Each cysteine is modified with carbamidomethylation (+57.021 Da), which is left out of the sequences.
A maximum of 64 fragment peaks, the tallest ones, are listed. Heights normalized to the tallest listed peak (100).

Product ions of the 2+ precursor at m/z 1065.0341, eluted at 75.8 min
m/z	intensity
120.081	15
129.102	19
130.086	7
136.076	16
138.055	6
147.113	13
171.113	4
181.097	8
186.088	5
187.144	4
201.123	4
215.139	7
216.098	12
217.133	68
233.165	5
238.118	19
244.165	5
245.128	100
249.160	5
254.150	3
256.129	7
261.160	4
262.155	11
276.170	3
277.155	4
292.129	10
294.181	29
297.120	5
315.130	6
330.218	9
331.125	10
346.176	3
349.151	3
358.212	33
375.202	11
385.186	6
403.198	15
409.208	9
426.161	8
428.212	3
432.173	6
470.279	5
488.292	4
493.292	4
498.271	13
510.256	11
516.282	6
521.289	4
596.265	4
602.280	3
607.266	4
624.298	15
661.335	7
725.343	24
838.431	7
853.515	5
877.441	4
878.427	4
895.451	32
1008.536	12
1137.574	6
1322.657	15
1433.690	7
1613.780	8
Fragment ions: y1 +K = 147.113 | y2 +F = 294.181 | y3 +D = 409.208 | y4 +T = 510.256 | y5 +N = 624.298 | y6 +T = 725.343 | y7 +L = 838.431 | y8 +G = 895.451 | y9 +I = 1008.536 | y10 +E = 1137.574 | y12 +GQ = 1322.657 | y14 +YQ = 1613.780 | b3 +GTP = 256.129 | b4 +F = 403.198 | b5 +I = 516.282 | y1-H2O = 129.102 | y1-NH3 = 130.086 | y2-H2O = 276.170 | y2-NH3 = 277.155 | y5-NH3 = 607.266 | y8-H2O = 877.441 | y8-NH3 = 878.427 | y13-NH3 = 1433.690 | b3-H2O = 238.118 | b4-H2O = 385.186 | b5-H2O = 498.271 | b6-H2O = 661.335 | a4 = 375.202 | int(IG) = 171.113 | int(QG) = 186.088 | int(LT-CO) = 187.144 | int(LT) = 215.139 | int(TN) = 216.098 | int(PF-CO) = 217.133 | int(FI-CO) = 233.165 | int(PF) = 245.128 | int(FI) = 261.160 | int(YQ) = 292.129 | int(GQE-H2O) = 297.120 | int(GQE) = 315.130 | int(NTD) = 331.125 | int(TPF) = 346.176 | int(YQG) = 349.151 | int(PFI) = 358.212 | int(GQEI) = 428.212 | int(TNTD) = 432.173 | imm F = 120.081 | imm Y = 136.076
Candidate: GTPFIYQGQEIGLTNTDFK
Confidence: 99%
Calculated monoisotopic mass: 2128.0477 Da
Share of listed intensity explained: 88%
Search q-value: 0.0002
Source protein: Alpha-amylase family protein (TDE_0107, Q73RI1)
Taxon: Treponema denticola

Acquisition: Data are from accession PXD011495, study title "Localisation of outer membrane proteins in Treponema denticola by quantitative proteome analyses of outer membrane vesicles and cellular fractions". The analysed material came from Treponema denticola ATCC 35405. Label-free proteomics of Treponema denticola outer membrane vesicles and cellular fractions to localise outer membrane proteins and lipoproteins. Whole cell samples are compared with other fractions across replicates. Sample conditions: strain: ATCC 35405. Digestion protease: trypsin. Spectrometer: Q Exactive.